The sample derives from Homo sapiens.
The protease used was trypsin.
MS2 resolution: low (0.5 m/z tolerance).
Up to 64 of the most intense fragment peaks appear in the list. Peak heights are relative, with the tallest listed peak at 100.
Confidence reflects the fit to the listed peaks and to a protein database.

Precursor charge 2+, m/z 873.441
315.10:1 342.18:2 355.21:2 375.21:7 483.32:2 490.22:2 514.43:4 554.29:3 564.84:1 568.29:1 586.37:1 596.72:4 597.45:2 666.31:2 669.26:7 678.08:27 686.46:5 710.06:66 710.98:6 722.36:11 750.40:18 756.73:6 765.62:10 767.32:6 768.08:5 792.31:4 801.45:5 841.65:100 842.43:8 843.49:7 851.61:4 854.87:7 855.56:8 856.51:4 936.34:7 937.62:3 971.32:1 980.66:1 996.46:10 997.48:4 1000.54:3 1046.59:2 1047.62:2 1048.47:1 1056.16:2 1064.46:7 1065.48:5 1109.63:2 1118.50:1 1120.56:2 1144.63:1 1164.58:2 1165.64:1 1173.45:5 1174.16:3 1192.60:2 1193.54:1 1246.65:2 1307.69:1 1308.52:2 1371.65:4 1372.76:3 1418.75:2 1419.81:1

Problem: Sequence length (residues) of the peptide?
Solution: It has 15 residues.

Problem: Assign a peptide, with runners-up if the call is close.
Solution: VLDPEKQADM[Oxidation]LDSLR (confident, 99%)

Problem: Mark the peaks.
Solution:
710.06,y12++
750.40,y6+
996.46,b9+
1064.46,y9+
375.21,y3+
936.34,y8+
767.32,y13++
1065.48,y9+ M+1
1371.65,b12+
997.48,b9+ M+1
792.31,b7-H2O+
596.72,y10++
554.29,b5+
1372.76,b12+ M+1
1046.59,y9-H2O+
1192.60,y10+
490.22,y4+
1193.54,y10+ M+1